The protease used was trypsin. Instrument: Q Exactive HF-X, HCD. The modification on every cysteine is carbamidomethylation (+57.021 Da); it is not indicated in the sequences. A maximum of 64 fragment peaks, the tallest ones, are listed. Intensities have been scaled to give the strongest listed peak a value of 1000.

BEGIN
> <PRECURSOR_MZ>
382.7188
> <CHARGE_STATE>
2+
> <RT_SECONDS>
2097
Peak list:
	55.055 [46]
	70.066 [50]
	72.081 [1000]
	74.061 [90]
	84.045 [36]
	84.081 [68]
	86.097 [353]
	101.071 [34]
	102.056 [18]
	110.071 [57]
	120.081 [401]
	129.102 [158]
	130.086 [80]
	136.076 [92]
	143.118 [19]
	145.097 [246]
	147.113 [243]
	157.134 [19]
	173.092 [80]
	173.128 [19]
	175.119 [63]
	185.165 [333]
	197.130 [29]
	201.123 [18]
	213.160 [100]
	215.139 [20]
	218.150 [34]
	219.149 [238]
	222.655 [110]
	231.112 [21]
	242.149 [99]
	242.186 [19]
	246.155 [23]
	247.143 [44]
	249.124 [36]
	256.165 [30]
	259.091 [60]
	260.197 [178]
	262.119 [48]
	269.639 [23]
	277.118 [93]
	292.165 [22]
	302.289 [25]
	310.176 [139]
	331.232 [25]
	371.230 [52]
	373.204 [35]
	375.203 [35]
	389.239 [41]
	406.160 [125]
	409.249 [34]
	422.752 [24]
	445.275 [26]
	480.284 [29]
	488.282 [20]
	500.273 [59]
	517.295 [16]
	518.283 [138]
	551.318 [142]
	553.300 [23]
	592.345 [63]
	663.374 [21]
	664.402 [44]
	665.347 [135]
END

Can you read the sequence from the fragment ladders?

The neutral mass calculated from the precursor m/z 382.7188 and charge 2+ is 763.423 Da.

y series, C-terminal residue first, counted from water plus a proton (19.018):
y1 147.113: +128.095 = K
y2 218.150: +71.037 = A
y3 331.232: +113.082 = L/I
y4 445.275: +114.043 = N
y5 592.345: +147.070 = F
y6 663.374: +71.029 = A
From the final y ion to the whole peptide (MH+): 101.06 = T

Result: TAFNLAK, 763.423 Da (calculated). The ladders do not distinguish L from I.

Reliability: 99%
Fragment assignments: 74.06 [a(1)] | 84.08 [imm(K-NH3)] | 86.10 [imm(L/I)] | 120.08 [imm(F)] | 129.10 [y(1)-H2O] | 130.09 [y(1)-NH3] | 145.10 [a(2)] | 147.11 [y(1)] | 173.09 [b(2)] | 201.12 [y(2)-NH3] | 218.15 [y(2)] | 292.17 [a(3)] | 331.23 [y(3)] | 375.20 [internal FNL] | 445.28 [y(4)] | 592.35 [y(5)] | 663.37 [y(6)]